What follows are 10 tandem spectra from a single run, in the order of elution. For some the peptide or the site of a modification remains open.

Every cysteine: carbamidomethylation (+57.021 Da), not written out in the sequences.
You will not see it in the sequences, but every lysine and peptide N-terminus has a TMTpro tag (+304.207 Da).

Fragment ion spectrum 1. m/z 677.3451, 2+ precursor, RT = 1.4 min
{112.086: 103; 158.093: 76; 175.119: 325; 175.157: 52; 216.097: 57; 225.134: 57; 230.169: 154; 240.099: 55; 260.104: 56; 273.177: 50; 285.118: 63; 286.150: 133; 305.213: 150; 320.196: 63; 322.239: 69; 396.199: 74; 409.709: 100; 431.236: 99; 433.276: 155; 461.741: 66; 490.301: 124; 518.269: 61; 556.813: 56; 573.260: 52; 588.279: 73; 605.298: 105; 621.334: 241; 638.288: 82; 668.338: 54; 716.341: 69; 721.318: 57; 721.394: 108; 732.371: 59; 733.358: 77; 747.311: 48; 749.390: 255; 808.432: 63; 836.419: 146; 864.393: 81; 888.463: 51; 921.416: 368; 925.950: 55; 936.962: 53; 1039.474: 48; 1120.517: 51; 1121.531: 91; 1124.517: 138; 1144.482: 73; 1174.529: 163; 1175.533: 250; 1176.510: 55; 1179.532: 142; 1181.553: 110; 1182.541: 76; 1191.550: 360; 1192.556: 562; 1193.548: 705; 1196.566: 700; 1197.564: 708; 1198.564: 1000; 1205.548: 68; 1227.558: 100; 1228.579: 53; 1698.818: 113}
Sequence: QGMQSSQQR (prob. 99%)
Calculated monoisotopic mass: 1352.6791 Da
Precursor error: -2.6 ppm
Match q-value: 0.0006
From protein: V-type proton ATPase subunit G 2 (ATP6V1G2, O95670)
Specificity: one end was not made by the enzyme
Order not shown by the fragments: none
Peak assignments:
ion	m/z
y1 +R	175.119
y3 +QQ	431.236
y4 +S	518.269
y5 +S	605.298
y6 +Q	733.358
y7 +M	864.393
y8 +G	921.416
b1 +Q	433.276
b2 +G	490.301
b3 +M	621.334
b4 +Q	749.390
b5 +S	836.419
y1-NH3	158.093
y2-NH3	286.150
y5-NH3	588.279
y6-NH3	716.341
b4-NH3	732.371
a4	721.394
a5	808.432
precursor-H2O++	668.338
Imm-R-NH3	112.086
intact tag	305.213

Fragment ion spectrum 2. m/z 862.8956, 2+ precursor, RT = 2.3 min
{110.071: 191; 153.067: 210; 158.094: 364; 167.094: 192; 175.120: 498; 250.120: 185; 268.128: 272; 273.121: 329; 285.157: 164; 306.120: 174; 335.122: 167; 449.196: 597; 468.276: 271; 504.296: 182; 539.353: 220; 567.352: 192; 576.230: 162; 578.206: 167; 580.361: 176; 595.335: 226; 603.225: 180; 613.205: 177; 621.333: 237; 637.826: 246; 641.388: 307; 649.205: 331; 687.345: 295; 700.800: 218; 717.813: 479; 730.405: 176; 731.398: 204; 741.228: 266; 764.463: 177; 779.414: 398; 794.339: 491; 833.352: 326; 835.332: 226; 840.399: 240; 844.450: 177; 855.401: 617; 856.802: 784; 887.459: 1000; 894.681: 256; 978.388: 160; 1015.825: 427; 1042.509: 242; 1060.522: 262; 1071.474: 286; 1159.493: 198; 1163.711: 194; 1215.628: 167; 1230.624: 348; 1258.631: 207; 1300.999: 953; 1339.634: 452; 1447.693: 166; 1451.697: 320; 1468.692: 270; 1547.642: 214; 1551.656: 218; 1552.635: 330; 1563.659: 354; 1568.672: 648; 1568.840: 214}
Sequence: YVYNTDTDNCR (prob. 99%)
Calculated monoisotopic mass: 1723.7796 Da
Precursor error: -1.7 ppm
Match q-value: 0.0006
From protein: Golgi reassembly-stacking protein 2 (GORASP2, Q9H8Y8)
Specificity: one end was not made by the enzyme
Order not shown by the fragments: T5-D6, T7-D8, N9-C10
Peak assignments:
ion	m/z
y1 +R	175.120
y3 +NC	449.196
b1 +Y	468.276
b2 +V	567.352
b3 +Y	730.405
b4 +N	844.450
b6 +TD	1060.522
y1-NH3	158.094
b6-H2O	1042.509
a2	539.353

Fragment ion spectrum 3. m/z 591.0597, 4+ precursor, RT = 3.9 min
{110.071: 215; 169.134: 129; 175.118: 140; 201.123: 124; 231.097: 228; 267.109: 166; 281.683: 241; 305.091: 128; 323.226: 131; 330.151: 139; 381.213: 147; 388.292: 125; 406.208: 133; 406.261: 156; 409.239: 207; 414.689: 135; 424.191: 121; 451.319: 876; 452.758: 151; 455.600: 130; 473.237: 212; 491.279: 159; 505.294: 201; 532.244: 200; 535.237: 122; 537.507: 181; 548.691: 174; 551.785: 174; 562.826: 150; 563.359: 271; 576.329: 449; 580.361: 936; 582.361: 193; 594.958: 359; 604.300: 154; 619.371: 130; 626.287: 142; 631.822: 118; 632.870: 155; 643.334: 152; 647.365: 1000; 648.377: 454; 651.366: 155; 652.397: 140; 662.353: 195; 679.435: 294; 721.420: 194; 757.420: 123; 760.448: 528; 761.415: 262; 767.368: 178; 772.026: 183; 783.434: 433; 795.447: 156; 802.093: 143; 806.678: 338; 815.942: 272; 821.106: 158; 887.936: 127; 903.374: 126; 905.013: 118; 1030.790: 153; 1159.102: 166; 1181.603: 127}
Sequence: EAAALGSRGSCSTEVEK as its M+1 isotope (prob. 80%)
Peak assignments:
ion	m/z
y1 +K	451.319
y2 +E	580.361
y3 +V	679.435
b2 +EA	505.294
b3 +A	576.329
b4 +A	647.365
b5 +L	760.448
y2-H2O++	281.683
a1	406.261
a4	619.371
int GSC	305.091

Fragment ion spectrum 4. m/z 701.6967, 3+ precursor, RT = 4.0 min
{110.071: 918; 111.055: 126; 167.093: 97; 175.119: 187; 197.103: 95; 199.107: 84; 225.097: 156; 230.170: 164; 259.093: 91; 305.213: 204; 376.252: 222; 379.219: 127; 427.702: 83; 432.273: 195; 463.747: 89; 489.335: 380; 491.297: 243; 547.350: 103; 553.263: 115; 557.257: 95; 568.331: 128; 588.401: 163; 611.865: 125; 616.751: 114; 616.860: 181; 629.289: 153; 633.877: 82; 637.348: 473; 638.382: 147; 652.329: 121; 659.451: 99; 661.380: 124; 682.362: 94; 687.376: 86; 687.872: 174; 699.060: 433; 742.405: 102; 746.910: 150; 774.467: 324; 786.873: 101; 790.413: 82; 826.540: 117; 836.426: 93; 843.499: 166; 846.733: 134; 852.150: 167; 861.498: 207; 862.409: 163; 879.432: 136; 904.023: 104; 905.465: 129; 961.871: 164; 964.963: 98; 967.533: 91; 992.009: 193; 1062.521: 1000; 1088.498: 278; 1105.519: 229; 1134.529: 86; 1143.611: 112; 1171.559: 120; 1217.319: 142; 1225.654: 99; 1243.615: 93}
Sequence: ALVADSHPESERISMR as its M+1 isotope (prob. 90%)
Calculated monoisotopic mass: 2101.0911 Da
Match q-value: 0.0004
From protein: Spectrin beta chain, non-erythrocytic 1 (SPTBN1, Q01082)
Order not shown by the fragments: A4-D5, H7-M15
Peak assignments:
ion	m/z
y1 +R	175.119
b1 +A	376.252
b2 +L	489.335
b3 +V	588.401
b5 +AD	774.467
b6 +S	861.498
b12-NH3++	790.413
Imm-H	110.071
intact tag	305.213

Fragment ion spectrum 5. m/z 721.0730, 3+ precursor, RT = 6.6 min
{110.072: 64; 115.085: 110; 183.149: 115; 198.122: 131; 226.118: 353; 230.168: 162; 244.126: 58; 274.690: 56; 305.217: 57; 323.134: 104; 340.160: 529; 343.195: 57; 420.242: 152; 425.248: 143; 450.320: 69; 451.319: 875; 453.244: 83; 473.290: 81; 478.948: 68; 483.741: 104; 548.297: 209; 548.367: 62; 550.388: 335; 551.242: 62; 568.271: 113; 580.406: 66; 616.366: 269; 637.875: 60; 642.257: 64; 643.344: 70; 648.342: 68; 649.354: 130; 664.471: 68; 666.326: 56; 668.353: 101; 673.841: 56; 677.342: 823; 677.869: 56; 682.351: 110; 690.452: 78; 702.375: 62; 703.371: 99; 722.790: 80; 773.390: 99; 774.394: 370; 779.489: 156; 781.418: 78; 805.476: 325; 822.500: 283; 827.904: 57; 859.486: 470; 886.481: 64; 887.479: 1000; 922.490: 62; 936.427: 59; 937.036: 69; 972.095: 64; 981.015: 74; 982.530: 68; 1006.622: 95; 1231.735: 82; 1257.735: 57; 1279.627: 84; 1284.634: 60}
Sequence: DQEPIPQN[+0.9840]IDRVK (prob. 65%); alternatively DQEPIPQ[+0.9840]NIDRVK (prob. 25%)
From protein: Microtubule-actin cross-linking factor 1, isoforms 6/7 (MACF1, O94854)
Peak assignments under the best match:
ion	m/z
y1 +K	451.319
y2 +V	550.388
y8++	637.875
b1 +D	420.242
b2 +Q	548.297
b3 +E	677.342
b4 +P	774.394
b5 +I	887.479
a5	859.486
intact tag	305.217

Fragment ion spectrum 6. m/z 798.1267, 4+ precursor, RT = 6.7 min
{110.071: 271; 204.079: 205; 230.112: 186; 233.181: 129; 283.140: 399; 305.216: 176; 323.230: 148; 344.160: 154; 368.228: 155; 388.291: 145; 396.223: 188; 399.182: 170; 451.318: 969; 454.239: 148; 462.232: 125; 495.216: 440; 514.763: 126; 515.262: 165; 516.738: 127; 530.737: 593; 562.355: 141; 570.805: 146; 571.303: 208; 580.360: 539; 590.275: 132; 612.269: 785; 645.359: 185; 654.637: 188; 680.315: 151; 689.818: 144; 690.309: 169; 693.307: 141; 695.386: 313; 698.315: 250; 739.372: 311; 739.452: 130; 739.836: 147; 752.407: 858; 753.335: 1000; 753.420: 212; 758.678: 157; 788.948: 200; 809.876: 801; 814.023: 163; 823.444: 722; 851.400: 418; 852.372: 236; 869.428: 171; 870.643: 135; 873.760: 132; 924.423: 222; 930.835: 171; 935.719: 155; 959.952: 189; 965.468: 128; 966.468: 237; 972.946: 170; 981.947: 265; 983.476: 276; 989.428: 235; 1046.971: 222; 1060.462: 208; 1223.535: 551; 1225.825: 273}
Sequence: EECEHAYPGQITQNMLCAGDEK as its M+1 isotope (prob. 98%)
Calculated monoisotopic mass: 3187.4870 Da
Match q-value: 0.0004
From protein: Kallikrein-6 (KLK6, Q92876)
Order not shown by the fragments: E1-E4, P8-Q10, T12-Q13, N14-M15
Peak assignments:
ion	m/z
y1 +K	451.318
y2 +E	580.360
y3 +D	695.386
y4 +G	752.407
y5 +A	823.444
y6 +C	983.476
b4	852.372
b5 +H	989.428
b5++	495.216
b6 +A	1060.462
b6++	530.737
b7 +Y	1223.535
b7++	612.269
b10++ +PGQ	753.335
b11++ +I	809.876
b13++ +TQ	924.423
b15++ +NM	1046.971
y2-H2O	562.355
y6-H2O	965.468
b12-H2O++	851.400
b14-NH3++	972.946
int TQ	230.112
int PGQ	283.140
int PGQI	396.223
Imm-H	110.071
intact tag	305.216
y6-H2O 13C	966.468

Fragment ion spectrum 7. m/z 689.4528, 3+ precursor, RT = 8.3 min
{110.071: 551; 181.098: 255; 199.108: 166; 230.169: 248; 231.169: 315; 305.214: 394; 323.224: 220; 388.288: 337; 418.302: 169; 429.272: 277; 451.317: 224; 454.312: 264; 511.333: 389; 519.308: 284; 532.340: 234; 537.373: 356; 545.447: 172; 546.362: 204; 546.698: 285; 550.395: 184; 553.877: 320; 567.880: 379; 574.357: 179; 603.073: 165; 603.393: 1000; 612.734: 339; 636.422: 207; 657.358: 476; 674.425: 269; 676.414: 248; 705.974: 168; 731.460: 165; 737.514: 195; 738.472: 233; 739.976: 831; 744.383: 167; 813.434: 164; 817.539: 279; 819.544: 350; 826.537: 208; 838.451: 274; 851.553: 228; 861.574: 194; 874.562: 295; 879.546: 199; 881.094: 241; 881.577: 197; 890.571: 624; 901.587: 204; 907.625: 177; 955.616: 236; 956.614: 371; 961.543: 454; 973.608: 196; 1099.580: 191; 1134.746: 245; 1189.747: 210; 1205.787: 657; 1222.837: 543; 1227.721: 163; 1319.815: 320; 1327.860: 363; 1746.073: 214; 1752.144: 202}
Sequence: KLGNLAKPTVI (prob. 99%)
Calculated monoisotopic mass: 2065.3445 Da
Precursor error: -3.8 ppm
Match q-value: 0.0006
From protein: Myelin P2 protein (PMP2, P02689)
Specificity: one end was not made by the enzyme
Order not shown by the fragments: L2-G3, P8-T9, V10-I11
Peak assignments:
ion	m/z
y2 +VI	231.169
y4 +PT	429.272
y5 +K	861.574
b1 +K	737.514
b3 +LG	907.625
b3++	454.312
b4++ +N	511.333
b5 +L	1134.746
b5++	567.880
b6 +A	1205.787
b6++	603.393
b7++ +K	819.544
intact tag	305.214

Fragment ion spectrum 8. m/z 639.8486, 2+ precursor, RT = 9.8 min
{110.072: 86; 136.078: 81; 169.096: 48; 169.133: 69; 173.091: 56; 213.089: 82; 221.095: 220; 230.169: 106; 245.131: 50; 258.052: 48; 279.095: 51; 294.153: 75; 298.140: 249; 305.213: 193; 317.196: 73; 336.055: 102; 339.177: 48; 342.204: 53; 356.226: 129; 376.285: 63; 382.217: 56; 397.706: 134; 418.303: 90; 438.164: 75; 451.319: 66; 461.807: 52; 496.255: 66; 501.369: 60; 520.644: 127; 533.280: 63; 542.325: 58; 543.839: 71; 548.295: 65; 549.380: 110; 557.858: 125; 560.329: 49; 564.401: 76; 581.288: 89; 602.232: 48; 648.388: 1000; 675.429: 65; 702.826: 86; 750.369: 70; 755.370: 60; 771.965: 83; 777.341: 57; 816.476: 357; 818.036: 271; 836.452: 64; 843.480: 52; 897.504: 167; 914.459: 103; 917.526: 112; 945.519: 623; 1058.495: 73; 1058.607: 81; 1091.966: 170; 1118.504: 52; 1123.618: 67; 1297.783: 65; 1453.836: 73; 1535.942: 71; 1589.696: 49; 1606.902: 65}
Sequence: ITEPAEIMA (prob. 98%)
Calculated monoisotopic mass: 1277.6862 Da
Precursor error: -2.8 ppm
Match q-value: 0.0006
From protein: Adenylyl cyclase-associated protein 2 (CAP2, P40123)
Specificity: one end was not made by the enzyme
Order not shown by the fragments: I1-E3, P4-A5, M8-A9
Peak assignments:
ion	m/z
y2 +MA	221.095
b3 +ITE	648.388
b5 +PA	816.476
b6 +E	945.519
b7 +I	1058.607
a6	917.526
int EPA	298.140
intact tag	305.213

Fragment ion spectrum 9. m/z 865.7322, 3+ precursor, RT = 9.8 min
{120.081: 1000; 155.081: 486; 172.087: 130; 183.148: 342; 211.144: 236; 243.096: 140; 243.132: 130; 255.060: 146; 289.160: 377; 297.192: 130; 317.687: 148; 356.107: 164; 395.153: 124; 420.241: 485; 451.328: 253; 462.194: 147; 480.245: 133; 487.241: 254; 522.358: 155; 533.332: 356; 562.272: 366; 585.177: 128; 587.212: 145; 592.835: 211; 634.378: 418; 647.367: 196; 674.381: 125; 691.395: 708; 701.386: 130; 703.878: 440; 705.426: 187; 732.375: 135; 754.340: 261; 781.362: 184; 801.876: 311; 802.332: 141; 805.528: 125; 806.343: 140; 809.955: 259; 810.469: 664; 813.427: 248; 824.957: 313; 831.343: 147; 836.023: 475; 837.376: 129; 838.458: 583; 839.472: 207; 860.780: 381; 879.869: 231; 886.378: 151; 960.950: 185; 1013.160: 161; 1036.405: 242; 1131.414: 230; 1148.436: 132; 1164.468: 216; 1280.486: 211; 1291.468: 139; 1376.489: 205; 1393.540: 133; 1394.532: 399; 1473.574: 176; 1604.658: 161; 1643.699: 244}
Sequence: DLTGFPGPLNDQDN[+0.9840]EDCINR (prob. 95%)
Calculated monoisotopic mass: 2594.1880 Da
Precursor error: -5.1 ppm
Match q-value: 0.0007
From protein: Alpha-2-macroglobulin (A2M, P01023)
Order not shown by the fragments: P6-G7, P8-L9, N10-D11, D13-N14, E15-D16, C17-I18, N19-R20
Peak assignments:
ion	m/z
y2 +NR	289.160
y4 +CI	562.272
y6 +ED	806.343
y8 +DN[+0.9840]	1036.405
y9 +Q	1164.468
y11 +ND	1393.540
y13++ +PL	802.332
b1 +D	420.241
b2 +L	533.332
b3 +T	634.378
b4 +G	691.395
b5 +F	838.458
y11-NH3	1376.489
a5	810.469
Imm-F	120.081

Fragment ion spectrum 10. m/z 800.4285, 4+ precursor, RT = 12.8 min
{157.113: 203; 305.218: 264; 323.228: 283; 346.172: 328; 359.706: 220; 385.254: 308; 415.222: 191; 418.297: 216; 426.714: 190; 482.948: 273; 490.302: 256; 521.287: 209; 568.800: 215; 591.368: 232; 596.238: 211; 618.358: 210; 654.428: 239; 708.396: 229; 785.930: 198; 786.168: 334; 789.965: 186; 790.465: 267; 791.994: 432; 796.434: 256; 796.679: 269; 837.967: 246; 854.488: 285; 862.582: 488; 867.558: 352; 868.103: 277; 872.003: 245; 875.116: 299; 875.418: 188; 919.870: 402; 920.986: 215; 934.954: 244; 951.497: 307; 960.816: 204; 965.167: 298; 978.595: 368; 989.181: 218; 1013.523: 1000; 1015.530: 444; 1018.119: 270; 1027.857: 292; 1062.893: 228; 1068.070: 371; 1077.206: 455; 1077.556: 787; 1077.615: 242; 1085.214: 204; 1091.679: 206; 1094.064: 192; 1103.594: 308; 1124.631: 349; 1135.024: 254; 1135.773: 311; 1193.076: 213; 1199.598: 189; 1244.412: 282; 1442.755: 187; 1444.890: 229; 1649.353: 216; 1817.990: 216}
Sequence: no confident match

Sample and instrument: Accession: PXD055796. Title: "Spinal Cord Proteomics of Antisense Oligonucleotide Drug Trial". This one is from Homo sapiens. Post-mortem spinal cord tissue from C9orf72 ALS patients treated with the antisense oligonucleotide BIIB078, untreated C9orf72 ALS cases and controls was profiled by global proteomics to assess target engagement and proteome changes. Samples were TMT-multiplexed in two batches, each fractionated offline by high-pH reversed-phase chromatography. The sample: run type: fraction series; material: spinal cord tissue; extract: high-pH reversed-phase peptide fraction; fraction: 54. The protease here was trypsin. Acquisition details: instrument Orbitrap Astral, fragmentation HCD.